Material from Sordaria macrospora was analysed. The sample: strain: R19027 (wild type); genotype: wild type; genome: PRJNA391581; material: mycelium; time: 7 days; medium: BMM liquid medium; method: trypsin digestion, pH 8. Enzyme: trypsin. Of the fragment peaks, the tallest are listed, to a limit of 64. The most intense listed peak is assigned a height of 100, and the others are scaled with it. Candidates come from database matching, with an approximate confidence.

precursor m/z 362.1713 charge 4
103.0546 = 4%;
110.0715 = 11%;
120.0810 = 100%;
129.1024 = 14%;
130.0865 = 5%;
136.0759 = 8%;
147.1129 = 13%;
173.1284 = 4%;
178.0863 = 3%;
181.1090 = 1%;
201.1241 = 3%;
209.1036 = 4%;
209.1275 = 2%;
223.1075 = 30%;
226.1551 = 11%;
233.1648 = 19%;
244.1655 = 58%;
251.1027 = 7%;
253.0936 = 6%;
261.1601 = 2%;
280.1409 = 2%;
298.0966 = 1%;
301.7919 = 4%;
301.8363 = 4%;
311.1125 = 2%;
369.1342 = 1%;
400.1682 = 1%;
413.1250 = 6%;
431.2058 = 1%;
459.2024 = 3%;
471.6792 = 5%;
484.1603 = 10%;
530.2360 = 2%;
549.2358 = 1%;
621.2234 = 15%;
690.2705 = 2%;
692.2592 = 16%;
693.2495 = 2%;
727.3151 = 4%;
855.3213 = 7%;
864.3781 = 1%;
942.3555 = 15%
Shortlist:
1. FLSYAHAC[+57.0215]HDPK [90%]
Calculated monoisotopic mass: 1444.6558 Da
Explained intensity: 79%
Protein: Importin N-terminal domain-containing protein (SMACR_03497, A0A8S8ZF36)
Precursor neutral mass: 1444.656 Da
Fragment ions:
- 120.0810: immonium F
- 244.1655: y2
- 223.1075: internal-SY-CO
- 233.1648: a2
- 129.1024: y1-H2O
- 147.1129: y1
- 110.0715: immonium H
- 226.1551: y2-H2O
- 484.1603: internal-AC[+57.0215]HD
- 136.0759: immonium Y
- 251.1027: internal-SY
- 253.0936: internal-HD
- 413.1250: internal-C[+57.0215]HD
- 130.0865: y1-NH3
- 209.1036: internal-AH
- 727.3151: y6
- 173.1284: internal-LS-CO
- 201.1241: internal-LS
- 459.2024: y8-H2O++
- 261.1601: b2
- 280.1409: internal-AHA
- 369.1342: internal-HAC[+57.0215]
- 864.3781: y7
- 181.1090: internal-AH-CO
- 298.0966: internal-C[+57.0215]H